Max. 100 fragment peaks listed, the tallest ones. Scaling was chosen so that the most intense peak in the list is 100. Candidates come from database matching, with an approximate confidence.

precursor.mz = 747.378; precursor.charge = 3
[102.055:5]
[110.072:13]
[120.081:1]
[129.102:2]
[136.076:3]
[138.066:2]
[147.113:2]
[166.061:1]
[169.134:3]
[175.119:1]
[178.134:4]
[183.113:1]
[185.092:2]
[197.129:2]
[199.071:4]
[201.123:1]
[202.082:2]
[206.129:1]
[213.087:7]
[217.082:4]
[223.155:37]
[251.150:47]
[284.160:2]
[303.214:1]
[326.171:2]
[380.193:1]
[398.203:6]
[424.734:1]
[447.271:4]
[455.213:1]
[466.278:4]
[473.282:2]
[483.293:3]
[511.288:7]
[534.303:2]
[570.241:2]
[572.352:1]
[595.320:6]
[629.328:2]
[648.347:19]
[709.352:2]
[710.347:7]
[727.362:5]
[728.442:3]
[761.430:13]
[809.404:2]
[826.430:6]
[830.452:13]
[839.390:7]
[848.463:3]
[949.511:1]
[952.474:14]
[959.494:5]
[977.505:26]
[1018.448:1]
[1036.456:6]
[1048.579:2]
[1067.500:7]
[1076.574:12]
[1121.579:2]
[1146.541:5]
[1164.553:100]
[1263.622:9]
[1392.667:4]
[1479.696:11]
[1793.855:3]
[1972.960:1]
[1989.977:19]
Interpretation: HLPVSNISEVPDLEDEYRK (99%)
Molecular formula: C98H154N26O34; Cleavages seen: 16 of 18; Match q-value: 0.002; Source protein: aminocyclopropanecarboxylate oxidase (NbACO2a, A0A0F7QZM4); Protein positions: 94-112
Labelled peaks:
147.113: y1
303.214: y2
466.278: y3
595.320: y4
710.347: y5
839.390: y6
952.474: y7
1067.500: y8
1164.553: y9
1263.622: y10
1392.667: y11
1479.696: y12
1793.855: y15
1989.977: y17
251.150: b2
447.271: b4
534.303: b5
648.347: b6
761.430: b7
848.463: b8
424.734: b8 2+
977.505: b9
1076.574: b10
129.102: y1-H2O
1146.541: y9-H2O
1972.960: y17-NH3
830.452: b8-H2O
959.494: b9-H2O
223.155: a2
949.511: a9
1048.579: a10
169.134: int(PV-CO)
183.113: int(IS-H2O)
185.092: int(PD-CO)
197.129: int(PV)
199.071: int(SE-H2O)
201.123: int(IS)
202.082: int(SN)
213.087: int(PD)
217.082: int(SE)
284.160: int(PVS)
326.171: int(EVP)
398.203: int(PVSN)
455.213: int(PDLE)
511.288: int(PVSNI)
570.241: int(PDLED)
102.055: immonium E
110.072: immonium H
136.076: immonium Y

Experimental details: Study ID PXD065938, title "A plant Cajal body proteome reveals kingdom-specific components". Sample origin: Nicotiana benthamiana. Sample details: material: leaf; extract: streptavidin-enriched biotinylated proteins; treatment: biotin labelling; method: Q Exactive HF, top7; pooled peak list. Proteins were subjected to digestion with trypsin. Processing: isotope clusters collapsed and converted to charge 1; other peaks left as measured.